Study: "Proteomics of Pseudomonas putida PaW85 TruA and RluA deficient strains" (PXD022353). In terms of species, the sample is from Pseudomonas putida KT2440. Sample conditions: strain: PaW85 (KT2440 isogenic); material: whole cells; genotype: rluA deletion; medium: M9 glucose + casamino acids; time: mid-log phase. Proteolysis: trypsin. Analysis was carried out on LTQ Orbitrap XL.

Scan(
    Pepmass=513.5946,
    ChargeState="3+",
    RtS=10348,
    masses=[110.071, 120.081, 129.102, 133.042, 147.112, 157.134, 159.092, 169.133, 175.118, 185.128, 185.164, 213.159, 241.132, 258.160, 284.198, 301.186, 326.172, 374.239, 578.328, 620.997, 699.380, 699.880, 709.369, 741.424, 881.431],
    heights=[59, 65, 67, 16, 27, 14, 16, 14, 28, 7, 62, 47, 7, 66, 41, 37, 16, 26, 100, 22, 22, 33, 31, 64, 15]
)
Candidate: VLALC(+57.02)TGDMGFGAVK - very high, 99%
Monoisotopic mass: 1537.7633 Da | Error: -0.8 ppm | Explained intensity: 56% | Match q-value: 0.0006 | Protein: Serine--tRNA ligase (serS, Q88FT2) | Protein's organism: Pseudomonas putida | Observed mass: 1537.762 Da | Order not fixed by the main ion series: V1-L2, L4-D8, G10-F11, G12-V14
Fragment ions:
mz,ion
147.11,y1
374.24,y4
578.33,y6
709.37,y7
213.16,b2
284.20,b3
129.10,y1-H2O
185.16,a2
157.13,internal LA-CO
185.13,internal LA
120.08,F immonium
133.04,C(cam) immonium